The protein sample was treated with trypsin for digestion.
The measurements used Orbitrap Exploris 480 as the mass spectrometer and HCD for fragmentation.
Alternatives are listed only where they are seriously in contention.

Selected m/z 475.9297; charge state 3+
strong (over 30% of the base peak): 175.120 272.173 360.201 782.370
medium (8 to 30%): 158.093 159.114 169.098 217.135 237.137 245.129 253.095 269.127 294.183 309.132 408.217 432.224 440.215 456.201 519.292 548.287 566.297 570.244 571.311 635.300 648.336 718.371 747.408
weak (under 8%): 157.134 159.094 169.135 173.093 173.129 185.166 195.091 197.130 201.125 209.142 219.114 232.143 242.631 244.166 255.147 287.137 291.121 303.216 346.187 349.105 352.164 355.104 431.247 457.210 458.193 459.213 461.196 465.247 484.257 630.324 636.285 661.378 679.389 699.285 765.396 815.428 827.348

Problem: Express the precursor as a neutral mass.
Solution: 1424.767 Da, found by subtracting 1.00728 from the m/z and multiplying the difference by 3.

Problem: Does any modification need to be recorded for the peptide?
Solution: No.

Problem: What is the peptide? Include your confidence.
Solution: HVDITIVESEKR [confident, 99%]

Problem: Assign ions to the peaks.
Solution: {"y(1)-NH3": 158.093, "y(1)": 175.120, "a(2)": 209.142, "b(2)": 237.137, "y(2)": 303.216, "b(3)": 352.164, "b(4)": 465.247, "y(4)": 519.292, "b(5)-H2O": 548.287, "b(5)": 566.297, "y(5)-H2O": 630.324, "y(5)": 648.336, "b(6)-H2O": 661.378, "b(6)": 679.389, "y(6)": 747.408}

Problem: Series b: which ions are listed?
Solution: b2, b3, b4, b5 and b6.